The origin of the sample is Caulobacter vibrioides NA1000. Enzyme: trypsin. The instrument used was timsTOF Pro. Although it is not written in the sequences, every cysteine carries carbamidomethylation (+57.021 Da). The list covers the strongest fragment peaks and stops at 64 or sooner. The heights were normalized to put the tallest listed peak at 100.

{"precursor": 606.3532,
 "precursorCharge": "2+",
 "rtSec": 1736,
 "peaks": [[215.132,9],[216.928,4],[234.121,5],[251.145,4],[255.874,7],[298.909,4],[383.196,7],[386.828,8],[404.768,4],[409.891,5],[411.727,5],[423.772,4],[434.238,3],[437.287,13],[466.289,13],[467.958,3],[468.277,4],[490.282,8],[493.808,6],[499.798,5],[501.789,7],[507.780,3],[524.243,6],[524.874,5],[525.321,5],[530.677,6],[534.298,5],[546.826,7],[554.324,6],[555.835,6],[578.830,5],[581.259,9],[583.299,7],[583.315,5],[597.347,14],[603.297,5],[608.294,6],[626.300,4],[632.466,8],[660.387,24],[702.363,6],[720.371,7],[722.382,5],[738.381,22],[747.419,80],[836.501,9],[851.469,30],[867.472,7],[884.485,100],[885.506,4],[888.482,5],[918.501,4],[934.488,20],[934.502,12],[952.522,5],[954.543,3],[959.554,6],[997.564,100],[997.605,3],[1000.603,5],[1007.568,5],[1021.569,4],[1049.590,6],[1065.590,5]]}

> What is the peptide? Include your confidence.
TLLHSEGLTIK, secure, 99%

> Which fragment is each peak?
434.238 = y8-NH3^2; 490.282 = y9-H2O^2; 534.298 = b5-H2O; 546.826 = y10-H2O^2; 555.835 = y10^2; 597.347 = prec-H2O^2; 660.387 = y6; 720.371 = b7-H2O; 738.381 = b7; 747.419 = y7; 851.469 = b8; 867.472 = y8-NH3; 884.485 = y8; 934.502 = b9-H2O; 952.522 = b9; 997.564 = y9; 1065.590 = b10

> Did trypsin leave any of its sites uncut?
Zero missed sites.

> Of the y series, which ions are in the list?
y6, y7, y8, y9 and y10.

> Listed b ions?
b7, b8, b9 and b10.